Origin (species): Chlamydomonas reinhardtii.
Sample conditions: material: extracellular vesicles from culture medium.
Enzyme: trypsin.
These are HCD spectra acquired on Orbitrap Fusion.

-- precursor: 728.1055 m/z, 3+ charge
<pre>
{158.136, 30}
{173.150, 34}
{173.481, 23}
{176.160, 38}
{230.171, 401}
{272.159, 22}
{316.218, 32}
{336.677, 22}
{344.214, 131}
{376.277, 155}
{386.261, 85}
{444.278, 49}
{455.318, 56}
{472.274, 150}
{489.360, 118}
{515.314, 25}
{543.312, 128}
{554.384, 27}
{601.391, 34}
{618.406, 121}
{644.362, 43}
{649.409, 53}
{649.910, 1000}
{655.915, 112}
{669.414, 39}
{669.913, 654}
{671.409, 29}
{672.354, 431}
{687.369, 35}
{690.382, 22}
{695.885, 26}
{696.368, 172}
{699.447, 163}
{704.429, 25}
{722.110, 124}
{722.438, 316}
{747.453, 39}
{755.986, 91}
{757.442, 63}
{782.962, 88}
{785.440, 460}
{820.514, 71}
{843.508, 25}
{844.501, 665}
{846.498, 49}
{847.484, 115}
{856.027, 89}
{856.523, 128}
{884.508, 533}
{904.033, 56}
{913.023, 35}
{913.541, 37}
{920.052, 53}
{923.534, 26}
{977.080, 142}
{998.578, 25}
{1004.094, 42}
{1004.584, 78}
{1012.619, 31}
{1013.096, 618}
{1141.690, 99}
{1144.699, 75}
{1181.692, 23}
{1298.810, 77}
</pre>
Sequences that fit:
- (+229.16)-NQAEIVPK(+229.16)PEEIK(+229.16) (confidence 99%)
Calculated monoisotopic mass: 2181.2978 Da; Error: -1.4 ppm; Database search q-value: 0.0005; Protein's organism: Chlamydomonas reinhardtii; Order not shown by the fragments: P7-K8
Matched peaks: intact tag at 230.17, a1 at 316.22, b1 at 344.21, y1 at 376.28, a2 at 444.28, internal PK(+229.16) at 455.32, b2 at 472.27, y2 at 489.36, a3 at 515.31, b3 at 543.31, y3 at 618.41, a4 at 644.36, y7 2+ at 649.91, b8 2+ at 669.91, b4 at 672.35, y8 2+ at 699.45, parent-H2O 3+ at 722.11, parent-NH3 3+ at 722.44, y4 at 747.45, y9 2+ at 755.99, a5 at 757.44, b10 2+ at 782.96, b5 at 785.44, y10 2+ at 820.51, y5 at 844.50, b11 2+ at 847.48, y11 2+ at 856.03, y11 2+ isotope at 856.52, b6 at 884.51, b12 2+ at 904.03, y12 2+ at 920.05, y7 at 1298.81